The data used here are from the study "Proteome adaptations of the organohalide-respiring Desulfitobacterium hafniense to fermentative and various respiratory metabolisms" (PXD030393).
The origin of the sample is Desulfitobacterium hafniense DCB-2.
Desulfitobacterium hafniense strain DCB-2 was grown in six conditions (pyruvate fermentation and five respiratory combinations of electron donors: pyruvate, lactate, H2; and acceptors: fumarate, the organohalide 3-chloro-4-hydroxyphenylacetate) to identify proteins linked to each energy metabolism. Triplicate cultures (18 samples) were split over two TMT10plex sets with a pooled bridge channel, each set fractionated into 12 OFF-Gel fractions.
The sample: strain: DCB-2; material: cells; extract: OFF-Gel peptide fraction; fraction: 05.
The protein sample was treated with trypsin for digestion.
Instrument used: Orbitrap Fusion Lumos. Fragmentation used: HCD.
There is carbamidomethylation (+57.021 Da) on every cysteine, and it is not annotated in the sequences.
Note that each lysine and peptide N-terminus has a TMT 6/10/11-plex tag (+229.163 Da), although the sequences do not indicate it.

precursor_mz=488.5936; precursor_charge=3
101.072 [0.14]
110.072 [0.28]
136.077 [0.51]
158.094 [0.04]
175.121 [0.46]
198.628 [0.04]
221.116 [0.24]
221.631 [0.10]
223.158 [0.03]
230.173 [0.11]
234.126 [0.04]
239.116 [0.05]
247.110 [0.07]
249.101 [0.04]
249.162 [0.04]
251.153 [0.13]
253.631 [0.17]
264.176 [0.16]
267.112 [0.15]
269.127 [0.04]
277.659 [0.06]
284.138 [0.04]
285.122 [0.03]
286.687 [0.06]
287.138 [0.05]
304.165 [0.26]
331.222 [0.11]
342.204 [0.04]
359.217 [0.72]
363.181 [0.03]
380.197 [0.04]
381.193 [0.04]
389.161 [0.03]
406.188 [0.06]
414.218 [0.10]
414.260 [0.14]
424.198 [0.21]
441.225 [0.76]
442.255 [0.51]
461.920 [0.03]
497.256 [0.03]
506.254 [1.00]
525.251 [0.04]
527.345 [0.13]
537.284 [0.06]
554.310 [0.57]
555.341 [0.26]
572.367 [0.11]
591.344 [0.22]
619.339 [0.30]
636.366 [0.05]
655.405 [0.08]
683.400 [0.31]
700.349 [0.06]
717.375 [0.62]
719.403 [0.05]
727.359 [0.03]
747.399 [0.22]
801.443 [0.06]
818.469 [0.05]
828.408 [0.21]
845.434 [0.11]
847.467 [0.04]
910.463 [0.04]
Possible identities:
  EM(+15.99)LQYLHER | confident, 99%
PTMs: oxidation on M2
Chemical formula: C61[13C]4H103N16[15N]O19S
Monoisotopic mass: 1462.7441 Da
Matched intensity: 84%
Bond coverage: 8 of 8
From protein: Radical SAM domain protein (Dhaf_4182, B8FTU8)
Neutral mass: 1462.759 Da
Residues whose order the peaks leave open: none
Assigned peaks:
mz,ion
101.072,imm Q
110.072,imm H
136.077,imm Y
158.094,y(1)-NH3
175.121,y(1)
221.116,y(3)^2
223.158,int(LH-CO)
230.173,tag ion
239.116,int(HE-CO)
249.101,int(HE-H2O)
251.153,int(LH)
267.112,int(HE)
277.659,y(4)^2
287.138,y(2)-NH3
304.165,y(2)
331.222,a(1)
359.217,b(1)
380.197,int(LHE)
414.218,y(6)-H2O^2
424.198,y(3)-NH3
441.225,y(3)
442.255,b(2)-CH4SO
506.254,b(2)
537.284,y(4)-NH3
554.310,y(4)
555.341,b(3)-CH4SO
591.344,a(3)
619.339,b(3)
683.400,b(4)-CH4SO
700.349,y(5)-NH3
717.375,y(5)
719.403,a(4)
747.399,b(4)
828.408,y(6)-NH3
845.434,y(6)
910.463,b(5)